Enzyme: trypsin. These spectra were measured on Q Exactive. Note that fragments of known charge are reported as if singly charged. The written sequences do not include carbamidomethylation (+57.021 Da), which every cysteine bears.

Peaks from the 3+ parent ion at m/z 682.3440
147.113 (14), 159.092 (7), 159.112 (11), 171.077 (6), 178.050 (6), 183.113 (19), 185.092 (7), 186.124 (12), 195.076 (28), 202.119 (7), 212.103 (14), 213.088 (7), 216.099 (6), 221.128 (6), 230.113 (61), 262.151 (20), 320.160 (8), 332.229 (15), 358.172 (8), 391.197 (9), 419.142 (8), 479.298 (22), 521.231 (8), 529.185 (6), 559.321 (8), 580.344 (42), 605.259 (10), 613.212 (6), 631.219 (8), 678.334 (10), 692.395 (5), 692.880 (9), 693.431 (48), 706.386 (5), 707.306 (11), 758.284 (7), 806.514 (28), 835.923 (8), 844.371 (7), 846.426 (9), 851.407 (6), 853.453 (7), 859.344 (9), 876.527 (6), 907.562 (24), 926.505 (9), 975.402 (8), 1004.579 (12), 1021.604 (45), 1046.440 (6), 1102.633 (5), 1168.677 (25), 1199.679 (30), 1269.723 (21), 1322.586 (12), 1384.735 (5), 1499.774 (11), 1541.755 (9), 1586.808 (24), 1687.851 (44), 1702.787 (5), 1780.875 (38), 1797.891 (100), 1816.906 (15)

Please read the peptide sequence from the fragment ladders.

The precursor m/z of 682.3440 at charge 3+ translates to a neutral mass of 2044.010 Da.

y ions, from the C-terminus, starting at water plus a proton (19.018):
y1 147.113: +128.095 = K
y3 332.229: +185.116 = a gap (could be G + K, in either order)
y4 479.298: +147.069 = F
y5 580.344: +101.046 = T
y6 693.431: +113.087 = L/I
y7 806.514: +113.083 = L/I
y8 907.562: +101.048 = T
y9 1021.604: +114.042 = N
y10 1168.677: +147.073 = F
y11 1269.723: +101.046 = T
y12 1384.735: +115.012 = D
y13 1499.774: +115.039 = D
y14 1586.808: +87.034 = S
y15 1687.851: +101.043 = T
End of the y ladder to MH+: 357.17 = residues not identified by this step

b fragments, read from the N-terminus, starting with one proton (1.007):
b2 230.113: +229.106 = a gap (could be Q + T, in either order)
b3 358.172: +128.059 = Q

Putting the steps together: <229.106>QTSDDTFNTLLTF<185.116>K. This is not a full sequence. Mass does not tell L from I, so L stands for either.

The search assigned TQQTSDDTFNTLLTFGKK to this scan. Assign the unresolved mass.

TQ accounts for the 229.106 gap (calc. 229.106).
GK accounts for the 185.116 gap (calc. 185.116).
Calculated mass 2044.011 Da; observed 2044.010 Da.

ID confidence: almost certain, 99%
Interpreted peaks: 147.113 (y1), 186.124 (GK internal), 202.119 (a2), 212.103 (b2-H2O), 213.088 (b2-NH3), 216.099 (NT internal), 230.113 (b2), 332.229 (y3), 358.172 (b3), 419.142 (TSDD internal), 479.298 (y4), 580.344 (y5), 692.880 (y12++), 693.431 (y6), 806.514 (y7), 835.923 (y15-NH3++), 859.344 (b8-H2O), 907.562 (y8), 1004.579 (y9-NH3), 1021.604 (y9), 1168.677 (y10), 1269.723 (y11), 1384.735 (y12), 1499.774 (y13), 1586.808 (y14), 1687.851 (y15), 1797.891 (y16-H2O)